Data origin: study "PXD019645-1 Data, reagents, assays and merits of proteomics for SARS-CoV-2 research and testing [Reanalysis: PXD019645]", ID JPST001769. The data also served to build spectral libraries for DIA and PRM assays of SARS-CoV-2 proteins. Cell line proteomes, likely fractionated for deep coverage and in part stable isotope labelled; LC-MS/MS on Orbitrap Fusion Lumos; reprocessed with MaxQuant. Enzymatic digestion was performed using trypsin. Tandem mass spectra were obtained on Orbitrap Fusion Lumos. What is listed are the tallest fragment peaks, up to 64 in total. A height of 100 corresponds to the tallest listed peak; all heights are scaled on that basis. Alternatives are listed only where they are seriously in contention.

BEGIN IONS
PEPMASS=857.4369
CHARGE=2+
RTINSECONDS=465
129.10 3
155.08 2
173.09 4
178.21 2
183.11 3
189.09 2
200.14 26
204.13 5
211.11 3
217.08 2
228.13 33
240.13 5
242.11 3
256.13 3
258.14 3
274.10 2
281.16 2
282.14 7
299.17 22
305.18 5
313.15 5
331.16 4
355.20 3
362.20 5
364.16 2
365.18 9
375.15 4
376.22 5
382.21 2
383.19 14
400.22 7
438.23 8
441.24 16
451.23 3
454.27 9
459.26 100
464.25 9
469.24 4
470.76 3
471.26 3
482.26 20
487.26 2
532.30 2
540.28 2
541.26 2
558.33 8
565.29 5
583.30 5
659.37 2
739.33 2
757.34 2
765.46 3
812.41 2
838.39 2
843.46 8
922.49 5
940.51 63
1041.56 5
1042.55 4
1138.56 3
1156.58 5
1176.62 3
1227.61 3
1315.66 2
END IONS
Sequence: NLATSADTPPSTVPGTGK
Match probability: 99%
PTMs: none
Chemical formula: C72H120N20O28
Monoisotopic mass: 1712.8581 Da
Share of listed intensity explained: 82%
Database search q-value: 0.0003
Ions assigned: 129.10 y1-18, 155.08 internal PG, 173.09 internal AT, 189.09 internal TS, 200.14 a2, 204.13 y2, 211.11 b2-17, 217.08 internal DT, 228.13 b2, 256.13 internal PGT, 274.10 internal SAD, 281.16 b3-18, 282.14 b3-17, 299.17 b3, 305.18 y3, 313.15 internal PGTG, 331.16 internal ATSA, 355.20 internal TVPG, 362.20 y4, 375.15 internal TSAD, 382.21 b4-18, 383.19 b4-17, 400.22 b4, 441.24 y5-18, 459.26 y5, 469.24 b5-18, 470.76 y10^2, 471.26 y10^2 iso1, 482.26 internal PPSTV, 540.28 b6-18, 541.26 b6-17, 558.33 y6, 659.37 y7, 757.34 b8-17, 843.46 y9, 922.49 y10-18, 940.51 y10, 1041.56 y11, 1138.56 y12-18, 1156.58 y12, 1227.61 y13